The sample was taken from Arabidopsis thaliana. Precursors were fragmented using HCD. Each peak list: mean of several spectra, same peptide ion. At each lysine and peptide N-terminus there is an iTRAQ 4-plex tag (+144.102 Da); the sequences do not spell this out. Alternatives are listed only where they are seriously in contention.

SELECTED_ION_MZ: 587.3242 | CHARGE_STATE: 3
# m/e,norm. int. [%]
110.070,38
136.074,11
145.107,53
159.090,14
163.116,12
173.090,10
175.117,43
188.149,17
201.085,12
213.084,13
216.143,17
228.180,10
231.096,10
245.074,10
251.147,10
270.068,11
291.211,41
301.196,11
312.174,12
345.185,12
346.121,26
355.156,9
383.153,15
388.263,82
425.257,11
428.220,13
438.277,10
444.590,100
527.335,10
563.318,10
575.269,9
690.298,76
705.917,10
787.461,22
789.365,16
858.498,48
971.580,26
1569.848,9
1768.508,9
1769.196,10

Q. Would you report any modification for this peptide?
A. No, nothing to report.

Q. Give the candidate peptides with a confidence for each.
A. AETEDVIAGWRPK
Assignment confidence: almost certain, 99%

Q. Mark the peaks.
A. 388.263 = y2 | 690.298 = b5 | 145.107 = cleaved tag | 858.498 = y6 | 291.211 = y1 | 346.121 = internal-TED | 971.580 = y7 | 787.461 = y5 | 216.143 = b1 | 188.149 = a1 | 789.365 = b6 | 159.090 = imm. W | 213.084 = internal-ET-H2O | 428.220 = b3-H2O | 345.185 = b2 | 231.096 = internal-ET | 527.335 = y3-NH3 | 245.074 = internal-ED | 575.269 = b4